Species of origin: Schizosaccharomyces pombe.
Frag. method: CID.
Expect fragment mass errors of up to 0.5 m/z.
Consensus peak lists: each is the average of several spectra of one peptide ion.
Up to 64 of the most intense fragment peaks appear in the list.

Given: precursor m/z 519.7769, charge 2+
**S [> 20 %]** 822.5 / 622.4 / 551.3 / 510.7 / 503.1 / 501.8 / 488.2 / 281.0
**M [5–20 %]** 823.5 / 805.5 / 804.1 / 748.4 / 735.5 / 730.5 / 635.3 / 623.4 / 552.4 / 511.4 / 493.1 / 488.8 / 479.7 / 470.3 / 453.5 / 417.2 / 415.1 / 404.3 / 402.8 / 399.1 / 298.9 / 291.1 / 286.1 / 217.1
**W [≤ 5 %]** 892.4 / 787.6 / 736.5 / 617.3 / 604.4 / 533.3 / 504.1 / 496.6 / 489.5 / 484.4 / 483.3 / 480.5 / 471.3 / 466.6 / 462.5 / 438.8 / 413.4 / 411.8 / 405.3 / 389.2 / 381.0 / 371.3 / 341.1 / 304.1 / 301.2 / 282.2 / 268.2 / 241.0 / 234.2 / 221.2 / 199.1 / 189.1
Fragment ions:
- 234.2: y2
- 291.1: y3
- 404.3: y4
- 551.3: y5
- 622.4: y6
- 735.5: y7
- 822.5: y8
- 411.8: y8^2
- 217.1: b2
- 304.1: b3
- 417.2: b4
- 488.2: b5
- 635.3: b6
- 748.4: b7
- 892.4: b9
- 533.3: y5-18
- 604.4: y6-18
- 402.8: y8-18^2
- 199.1: b2-18
- 286.1: b3-18
- 399.1: b4-18
- 470.3: b5-18
- 617.3: b6-18
- 189.1: a2
- 389.2: a4
- 510.7: precursor-18^2
- 405.3: y4+i
- 471.3: b5-18+i
- 552.4: y5+i
- 623.4: y6+i
- 736.5: y7+i
- 823.5: y8+i
Best match: DTSLAFLGSK, firm, 99%
Formula: C46H75N11O16 | Monoisotopic mass: 1037.5393 Da | Share of listed intensity explained: 53% | Backbone bonds with an ion: 8 of 9 | From protein: eIF-2-alpha kinase activator gcn1 (gcn1, Q10105) | Residues: 26-35 | Residues the ladder does not order: D1-T2